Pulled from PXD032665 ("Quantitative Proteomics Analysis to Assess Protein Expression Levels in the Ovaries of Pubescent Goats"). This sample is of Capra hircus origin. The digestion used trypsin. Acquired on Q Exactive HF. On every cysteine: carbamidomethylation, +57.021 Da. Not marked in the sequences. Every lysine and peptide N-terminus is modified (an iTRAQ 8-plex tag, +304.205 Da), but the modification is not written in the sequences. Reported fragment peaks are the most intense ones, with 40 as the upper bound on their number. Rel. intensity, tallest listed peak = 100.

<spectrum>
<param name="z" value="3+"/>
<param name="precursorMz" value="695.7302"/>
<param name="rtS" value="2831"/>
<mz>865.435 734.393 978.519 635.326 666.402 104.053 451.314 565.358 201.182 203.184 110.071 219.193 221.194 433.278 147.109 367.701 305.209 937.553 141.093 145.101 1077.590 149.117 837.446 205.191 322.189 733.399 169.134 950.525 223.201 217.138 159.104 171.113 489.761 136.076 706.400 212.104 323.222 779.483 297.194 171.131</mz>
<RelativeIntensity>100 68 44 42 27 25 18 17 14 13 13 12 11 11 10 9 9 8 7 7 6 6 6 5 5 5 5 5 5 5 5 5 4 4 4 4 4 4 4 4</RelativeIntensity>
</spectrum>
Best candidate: QSDVMIVAGTLTNK (confidence 99%)
Modified residues: only the fixed ones | Chemical formula: C76[13C]14H157N23[15N]2O28S | Calculated mass: 2084.1761 Da | From protein: NADH dehydrogenase [ubiquinone] iron-sulfur protein 7, mitochondrial (NDUFS7, A0A8C2R9I9) | Position in protein: 180-193 | Taxon: Capra hircus | Precursor neutral mass: 2084.169 Da | Order not fixed by the main ion series: Q1-D3, G9-T10
Interpreted peaks:
M immonium 104.053
VA internal 171.113
cleaved tag 305.209
y1 451.314
y2 565.358
b3 635.326
y3 666.402
a4 706.400
b4 734.393
y4 779.483
b5 865.435
y6 937.553
a6 950.525
b6 978.519
b7 1077.590